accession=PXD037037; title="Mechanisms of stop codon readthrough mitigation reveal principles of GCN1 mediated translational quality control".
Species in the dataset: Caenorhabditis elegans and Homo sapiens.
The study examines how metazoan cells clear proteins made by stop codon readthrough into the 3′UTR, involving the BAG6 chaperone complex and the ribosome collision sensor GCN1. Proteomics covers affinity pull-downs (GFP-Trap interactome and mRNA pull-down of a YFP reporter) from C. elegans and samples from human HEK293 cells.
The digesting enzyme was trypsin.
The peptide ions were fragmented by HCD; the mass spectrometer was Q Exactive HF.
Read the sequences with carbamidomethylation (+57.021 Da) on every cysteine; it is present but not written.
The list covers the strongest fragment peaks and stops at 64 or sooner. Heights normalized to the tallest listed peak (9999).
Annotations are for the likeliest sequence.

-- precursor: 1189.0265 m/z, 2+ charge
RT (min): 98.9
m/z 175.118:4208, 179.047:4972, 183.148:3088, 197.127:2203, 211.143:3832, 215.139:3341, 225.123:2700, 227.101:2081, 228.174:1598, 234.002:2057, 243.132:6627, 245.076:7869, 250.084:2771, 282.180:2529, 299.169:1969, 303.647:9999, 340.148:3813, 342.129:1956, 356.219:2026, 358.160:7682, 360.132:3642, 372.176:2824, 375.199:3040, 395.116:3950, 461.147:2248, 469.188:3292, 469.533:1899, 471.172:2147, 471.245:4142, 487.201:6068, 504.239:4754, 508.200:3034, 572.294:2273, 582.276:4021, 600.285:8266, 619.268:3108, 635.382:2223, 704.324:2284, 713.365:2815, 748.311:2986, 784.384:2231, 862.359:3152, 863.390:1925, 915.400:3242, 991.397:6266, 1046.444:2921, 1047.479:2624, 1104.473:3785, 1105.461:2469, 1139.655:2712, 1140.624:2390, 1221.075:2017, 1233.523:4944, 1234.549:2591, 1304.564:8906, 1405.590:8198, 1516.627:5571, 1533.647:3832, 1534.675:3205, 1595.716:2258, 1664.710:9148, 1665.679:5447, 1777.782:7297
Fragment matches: y1 = 175.118, a2 = 215.139, b2-H2O = 225.123, b2 = 243.132, int(DE) = 245.076, b3-H2O = 340.148, int(EII) = 356.219, b3 = 358.160, int(EIE) = 372.176, y3 = 375.199, b4-H2O = 469.188, int(LDEI) = 471.245, b4 = 487.201, y4 = 504.239, a5 = 572.294, b5-H2O = 582.276, b5 = 600.285, y5 = 619.268, b6 = 713.365, y6 = 748.311, y7 = 862.359, y8 = 991.397, y9 = 1104.473, y10 = 1233.523, y11 = 1304.564, y12 = 1405.590, y13-NH3 = 1516.627, y13 = 1533.647, y14 = 1664.710, y15 = 1777.782
Possible sequences:
1. ELDEIIMQTAEIENEDEAER | 0.90
Modified residues: none
Molecular formula: C97H157N25O42S
Error: -10.7 ppm
Matched intensity: 60%
Bonds covered: 17 of 19
Protein: Progesterone-induced-blocking factor 1 (PIBF1, Q8WXW3)
Residues: 536-555